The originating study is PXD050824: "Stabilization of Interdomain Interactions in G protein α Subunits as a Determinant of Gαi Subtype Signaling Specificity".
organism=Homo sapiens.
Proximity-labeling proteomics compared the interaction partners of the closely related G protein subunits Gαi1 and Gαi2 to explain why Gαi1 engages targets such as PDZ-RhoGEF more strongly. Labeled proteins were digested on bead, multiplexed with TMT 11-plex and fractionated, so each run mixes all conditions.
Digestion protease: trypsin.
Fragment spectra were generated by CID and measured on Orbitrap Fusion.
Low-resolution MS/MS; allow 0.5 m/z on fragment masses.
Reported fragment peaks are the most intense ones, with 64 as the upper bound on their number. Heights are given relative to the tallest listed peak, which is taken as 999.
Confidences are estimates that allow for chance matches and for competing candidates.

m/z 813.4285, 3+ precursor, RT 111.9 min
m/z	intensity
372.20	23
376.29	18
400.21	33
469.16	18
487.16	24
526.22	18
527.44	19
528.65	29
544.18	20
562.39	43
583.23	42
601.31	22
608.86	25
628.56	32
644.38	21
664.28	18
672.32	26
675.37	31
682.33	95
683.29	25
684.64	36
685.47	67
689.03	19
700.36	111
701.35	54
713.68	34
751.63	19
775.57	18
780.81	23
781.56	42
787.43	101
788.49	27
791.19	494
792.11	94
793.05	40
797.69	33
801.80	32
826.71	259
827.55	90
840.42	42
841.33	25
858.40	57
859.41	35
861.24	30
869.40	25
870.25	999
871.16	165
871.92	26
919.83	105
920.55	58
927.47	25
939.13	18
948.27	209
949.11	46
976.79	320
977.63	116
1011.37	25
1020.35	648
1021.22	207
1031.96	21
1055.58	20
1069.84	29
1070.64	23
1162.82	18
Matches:
  GGADVSGGVSAPDISLGEGHLSVK[TMT6plex], 99%
Formula: C101[13C]4H173N28[15N]O37; Precursor error: -0.6 ppm; Matched intensity: 70%; Cleavages seen: 12 of 23; Species: Homo sapiens; Order not fixed by the main ion series: G1-D4, P12-L16, G17-H20, S22-V23
Peaks accounted for: 870.25 (y15++), 1020.35 (y19++), 791.19 (y13++), 976.79 (y18++), 826.71 (y14++), 948.27 (y17++), 700.36 (b9), 919.83 (y16++), 787.43 (b10), 682.33 (b9-H2O), 858.40 (b11), 701.35 (b9 13C), 562.39 (y3), 840.42 (b11-H2O), 859.41 (b11 13C), 400.21 (b5), 675.37 (y4), 1069.84 (y20++), 788.49 (b10 13C), 841.33 (b11-H2O 13C), 683.29 (b9-H2O 13C), 487.16 (b6), 601.31 (b8), 544.18 (b7), 1055.58 (y8), 376.29 (y1)